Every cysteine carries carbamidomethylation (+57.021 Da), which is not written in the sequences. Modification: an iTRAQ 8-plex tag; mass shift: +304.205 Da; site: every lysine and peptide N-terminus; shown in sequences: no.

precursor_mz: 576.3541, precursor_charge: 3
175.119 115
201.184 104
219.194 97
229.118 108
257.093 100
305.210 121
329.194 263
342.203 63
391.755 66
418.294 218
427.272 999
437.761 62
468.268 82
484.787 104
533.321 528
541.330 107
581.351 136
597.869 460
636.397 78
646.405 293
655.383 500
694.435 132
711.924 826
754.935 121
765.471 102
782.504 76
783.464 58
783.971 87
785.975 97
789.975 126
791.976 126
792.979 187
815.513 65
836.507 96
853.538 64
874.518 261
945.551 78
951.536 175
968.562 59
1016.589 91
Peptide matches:
1) IDILDAALLRPGR - very strong, 99%
Modifications: only the fixed ones
Chemical formula: C70[13C]7H135N22[15N]O21
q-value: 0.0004
Protein: AAA+ ATPase domain-containing protein (PTTT1_LOCUS20217, A0A8J9X3G6)
Organism: Phaeodactylum tricornutum
Observed mass: 1726.040 Da
Order not fixed by the main ion series: L8-R10, P11-G12
Fragment matches: 175.119 = y1; 329.194 = y3; 782.504 = y7; 391.755 = y7++; 853.538 = y8; 427.272 = y8++; 968.562 = y9; 484.787 = y9++; 541.330 = y10++; 597.869 = y11++; 655.383 = y12++; 418.294 = b1; 533.321 = b2; 646.405 = b3; 874.518 = b5; 945.551 = b6; 1016.589 = b7; 468.268 = y4-NH3; 581.351 = y5-NH3; 694.435 = y6-NH3; 765.471 = y7-NH3; 836.507 = y8-NH3; 951.536 = y9-NH3; 229.118 = int(DI); 342.203 = int(DIL); 305.210 = cleaved tag

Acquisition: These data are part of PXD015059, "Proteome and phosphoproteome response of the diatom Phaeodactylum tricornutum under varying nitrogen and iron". The biological material was derived from Phaeodactylum tricornutum. Sample details: material: cells. The proteins had been digested by trypsin. Spectrometer: LTQ Orbitrap Velos.